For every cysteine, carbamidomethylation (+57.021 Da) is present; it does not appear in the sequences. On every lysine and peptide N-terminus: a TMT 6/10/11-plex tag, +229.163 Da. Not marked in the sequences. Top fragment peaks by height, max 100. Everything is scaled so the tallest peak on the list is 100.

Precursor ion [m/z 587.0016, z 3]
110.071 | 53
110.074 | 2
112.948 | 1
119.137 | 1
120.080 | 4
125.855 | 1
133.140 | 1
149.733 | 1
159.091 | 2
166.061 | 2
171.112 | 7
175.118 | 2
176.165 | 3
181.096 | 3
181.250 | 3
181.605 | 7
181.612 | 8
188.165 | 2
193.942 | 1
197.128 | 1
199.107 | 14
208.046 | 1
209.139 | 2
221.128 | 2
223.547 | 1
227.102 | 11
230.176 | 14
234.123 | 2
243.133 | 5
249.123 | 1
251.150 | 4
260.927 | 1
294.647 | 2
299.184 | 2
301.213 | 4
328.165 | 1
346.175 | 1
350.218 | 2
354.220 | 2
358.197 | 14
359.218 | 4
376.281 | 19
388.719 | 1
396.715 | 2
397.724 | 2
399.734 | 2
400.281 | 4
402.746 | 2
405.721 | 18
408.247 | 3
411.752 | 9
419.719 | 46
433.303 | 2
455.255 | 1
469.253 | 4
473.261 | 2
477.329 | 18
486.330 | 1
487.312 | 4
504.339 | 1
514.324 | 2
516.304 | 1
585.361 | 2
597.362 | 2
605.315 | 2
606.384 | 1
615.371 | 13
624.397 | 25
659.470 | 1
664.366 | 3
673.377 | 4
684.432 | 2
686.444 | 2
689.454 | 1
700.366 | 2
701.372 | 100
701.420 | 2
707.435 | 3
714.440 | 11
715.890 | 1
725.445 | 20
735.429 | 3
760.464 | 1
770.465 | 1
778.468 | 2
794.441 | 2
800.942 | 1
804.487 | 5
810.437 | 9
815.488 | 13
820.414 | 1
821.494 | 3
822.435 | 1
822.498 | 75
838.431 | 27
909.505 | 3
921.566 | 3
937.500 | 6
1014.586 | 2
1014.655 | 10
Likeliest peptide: ENDLHVPTFTK (0.99)
Mods: only the fixed ones
Error: +6.4 ppm
Backbone bonds with an ion: 9 of 10
Protein's organism: Escherichia coli
Peptide ends: one end was not made by the enzyme
Ion assignments: imm. H at 110.071 | imm. F at 120.080 | internal PT-CO at 171.112 | internal PT-H2O at 181.096 | internal VP at 197.128 | internal PT at 199.107 | internal TF-CO at 221.128 | internal TF at 249.123 | internal LH at 251.150 | internal LHV at 350.218 | y(4)-H2O(2+) at 354.220 | b(1) at 359.218 | y(1) at 376.281 | y(5)-H2O(2+) at 402.746 | y(5)(2+) at 411.752 | b(5)(2+) at 419.719 | b(6)(2+) at 469.253 | b(2) at 473.261 | y(2) at 477.329 | y(3)-H2O at 606.384 | y(3) at 624.397 | a(4) at 673.377 | b(4) at 701.372 | y(4)-H2O at 707.435 | y(4) at 725.445 | y(5)-H2O at 804.487 | a(5) at 810.437 | b(5)-H2O at 820.414 | y(5) at 822.498 | b(5) at 838.431 | a(6) at 909.505 | y(6) at 921.566 | b(6) at 937.500

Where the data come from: The sample is from Escherichia coli. Experimental condition: strain: DH5-alpha; material: cell lysate digest; medium: LB broth. Digested with trypsin. Instrument: Orbitrap Fusion, HCD.